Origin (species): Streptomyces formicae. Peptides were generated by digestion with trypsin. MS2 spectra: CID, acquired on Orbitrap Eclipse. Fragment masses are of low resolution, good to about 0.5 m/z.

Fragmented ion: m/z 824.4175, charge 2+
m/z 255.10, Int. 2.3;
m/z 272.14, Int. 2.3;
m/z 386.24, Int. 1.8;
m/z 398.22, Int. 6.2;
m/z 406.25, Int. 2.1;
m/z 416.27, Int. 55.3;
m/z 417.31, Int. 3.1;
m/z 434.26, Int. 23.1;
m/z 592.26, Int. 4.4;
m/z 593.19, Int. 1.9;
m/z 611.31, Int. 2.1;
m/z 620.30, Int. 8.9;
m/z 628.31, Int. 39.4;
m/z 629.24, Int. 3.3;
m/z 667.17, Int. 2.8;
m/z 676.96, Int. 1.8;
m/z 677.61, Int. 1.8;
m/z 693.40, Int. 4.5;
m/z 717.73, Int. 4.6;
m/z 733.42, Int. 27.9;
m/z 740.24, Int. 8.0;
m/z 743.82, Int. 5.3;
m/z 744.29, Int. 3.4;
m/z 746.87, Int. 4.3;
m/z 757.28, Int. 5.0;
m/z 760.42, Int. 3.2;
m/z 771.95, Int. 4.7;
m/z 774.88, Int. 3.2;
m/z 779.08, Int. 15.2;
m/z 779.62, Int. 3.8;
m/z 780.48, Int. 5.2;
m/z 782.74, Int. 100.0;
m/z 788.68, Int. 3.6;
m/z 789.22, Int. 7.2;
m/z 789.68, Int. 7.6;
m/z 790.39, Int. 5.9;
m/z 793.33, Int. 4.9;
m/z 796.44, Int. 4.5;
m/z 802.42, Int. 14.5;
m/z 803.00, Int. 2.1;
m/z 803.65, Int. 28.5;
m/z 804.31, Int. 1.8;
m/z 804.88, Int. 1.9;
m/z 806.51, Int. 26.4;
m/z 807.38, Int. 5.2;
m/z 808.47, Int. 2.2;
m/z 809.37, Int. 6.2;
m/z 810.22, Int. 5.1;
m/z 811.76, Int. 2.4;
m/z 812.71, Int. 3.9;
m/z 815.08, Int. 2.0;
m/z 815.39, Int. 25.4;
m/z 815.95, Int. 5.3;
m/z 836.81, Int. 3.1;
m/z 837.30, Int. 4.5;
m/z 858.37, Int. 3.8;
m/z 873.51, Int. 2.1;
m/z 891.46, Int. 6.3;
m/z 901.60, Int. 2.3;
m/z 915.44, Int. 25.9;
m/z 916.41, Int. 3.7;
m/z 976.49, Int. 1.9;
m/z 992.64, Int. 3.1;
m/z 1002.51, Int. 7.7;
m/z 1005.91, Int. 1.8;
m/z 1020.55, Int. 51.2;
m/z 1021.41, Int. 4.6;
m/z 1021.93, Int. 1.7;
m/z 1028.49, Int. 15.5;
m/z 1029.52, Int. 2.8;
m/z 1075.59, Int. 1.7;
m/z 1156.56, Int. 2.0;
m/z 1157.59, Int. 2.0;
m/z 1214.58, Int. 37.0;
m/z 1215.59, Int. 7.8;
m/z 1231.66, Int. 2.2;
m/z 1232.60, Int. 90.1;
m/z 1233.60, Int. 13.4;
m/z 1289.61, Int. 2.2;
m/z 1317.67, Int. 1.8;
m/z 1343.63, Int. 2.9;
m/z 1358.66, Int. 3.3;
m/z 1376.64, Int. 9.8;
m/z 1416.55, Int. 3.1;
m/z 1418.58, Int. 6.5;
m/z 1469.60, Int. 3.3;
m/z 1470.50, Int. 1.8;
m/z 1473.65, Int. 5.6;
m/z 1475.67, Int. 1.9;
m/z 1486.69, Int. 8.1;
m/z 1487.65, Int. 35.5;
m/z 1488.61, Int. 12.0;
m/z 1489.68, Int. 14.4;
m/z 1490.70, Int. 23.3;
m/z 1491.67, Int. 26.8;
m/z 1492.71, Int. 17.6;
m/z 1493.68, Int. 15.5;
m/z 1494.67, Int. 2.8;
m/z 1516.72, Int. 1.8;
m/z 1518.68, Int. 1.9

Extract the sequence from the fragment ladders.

In neutral form, the 2+ precursor at m/z 824.4175 has a mass of 1646.820 Da.

y-ion ladder, read starting at the C-terminus, from H2O plus a proton (19.018):
y2 272.14: +253.12 = a gap that could be P + R
y4 416.27: +144.13 = a gap that could be G + S
y6 628.31: +212.04 = a gap that could be D + P, or L/I + V
y7 757.28: +128.97 = E
y8 858.37: +101.09 = T
y9 915.44: +57.07 = G
y10 1028.49: +113.05 = L/I
y11 1214.58: +186.09 = W
Delta mass, final y ion to intact peptide (MH+): 433.25 = E with the terminal +304.21

b ions read from the N-terminal end; the starting point is a proton (1.007):
b1 434.26: +433.25 = E with the terminal +304.21
b2 620.30: +186.04 = W
b3 733.42: +113.12 = L/I
b5 891.46: +158.04 = a gap that could be A + S, or G + T
b6 1020.55: +129.09 = E
b8 1232.60: +212.05 = a gap that could be D + P, or L/I + V
b9 1289.61: +57.01 = G
b10 1376.64: +87.03 = S
b11 1473.65: +97.01 = P
The gap from the last b ion to the whole peptide (MH+, less water) is 156.17, which corresponds to R

Putting the steps together: (tmtpro)-EWLGTE{212.05}GSPR. This is not a full sequence. L stands for leucine or isoleucine, which have the same mass.

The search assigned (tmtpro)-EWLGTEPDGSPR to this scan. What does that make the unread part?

- PD: calculated 212.080, observed 212.05
The peptide's calculated mass is 1646.822 Da.

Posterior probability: 99%
Fragment ions: 255.10 = y_2-17, 272.14 = y_2, 398.22 = y_4-18, 406.25 = a_1, 416.27 = y_4, 417.31 = y_4 iso1, 434.26 = b_1, 592.26 = a_2, 611.31 = y_6-17, 620.30 = b_2, 628.31 = y_6, 629.24 = y_6 iso1, 733.42 = b_3, 740.24 = y_7-17, 757.28 = y_7, 815.39 = p-18^2, 858.37 = y_8, 873.51 = b_5-18, 891.46 = b_5, 915.44 = y_9, 916.41 = y_9 iso1, 1002.51 = b_6-18, 1020.55 = b_6, 1021.41 = b_6 iso1, 1028.49 = y_10, 1029.52 = y_10 iso1, 1214.58 = y_11, 1215.59 = y_11 iso1, 1232.60 = b_8, 1233.60 = b_8 iso1, 1289.61 = b_9, 1358.66 = b_10-18, 1376.64 = b_10, 1473.65 = b_11